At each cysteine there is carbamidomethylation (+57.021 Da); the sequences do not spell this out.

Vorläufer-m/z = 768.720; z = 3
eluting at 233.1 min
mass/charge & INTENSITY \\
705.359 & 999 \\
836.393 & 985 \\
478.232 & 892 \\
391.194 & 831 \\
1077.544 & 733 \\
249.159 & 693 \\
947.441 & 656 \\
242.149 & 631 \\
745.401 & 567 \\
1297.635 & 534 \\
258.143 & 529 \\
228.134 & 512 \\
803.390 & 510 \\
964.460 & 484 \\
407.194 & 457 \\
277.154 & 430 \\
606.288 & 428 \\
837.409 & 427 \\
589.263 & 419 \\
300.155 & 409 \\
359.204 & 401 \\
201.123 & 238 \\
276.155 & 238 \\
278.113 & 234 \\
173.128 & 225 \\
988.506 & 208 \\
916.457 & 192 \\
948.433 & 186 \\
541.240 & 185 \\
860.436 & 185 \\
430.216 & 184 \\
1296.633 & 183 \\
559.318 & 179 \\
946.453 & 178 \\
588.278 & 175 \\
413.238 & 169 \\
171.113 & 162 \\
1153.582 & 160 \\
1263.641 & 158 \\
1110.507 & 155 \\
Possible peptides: {"IYNLGTGTGYSVLQMVQAMEK selected as M+1": "90%"}
Chemical formula: C101H163N25O32S2
Theoretical neutral mass: 2302.1337 Da
Backbone bonds with an ion: 11 of 20
Source protein: UDP-glucose 4-epimerase (GALE, Q14376)
Peak annotations:
LG internal: 171.113
NL internal: 228.134
LQ internal: 242.149
a2: 249.159
y2-H2O: 258.143
y2: 276.155
b2: 277.154
YN internal: 278.113
b3: 391.194
y3: 407.194
y4: 478.232
y5-H2O: 588.278
y5-NH3: 589.263
y5: 606.288
y6: 705.359
b8-NH3: 803.390
y7: 836.393
y8-H2O: 946.453
y8-NH3: 947.441
y8: 964.460
y9: 1077.544
b11-NH3: 1110.507
y11: 1263.641

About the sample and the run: Sample source (organism): Homo sapiens. Sample conditions: material: colon mucosa biopsy (sigmoid); clinical group: ulcerative colitis (non-inflamed tissue); method: nanoLC C18, Q Exactive Plus, positive DDA, label-free. The peptides result from digestion with trypsin. Fragmentation | HCD.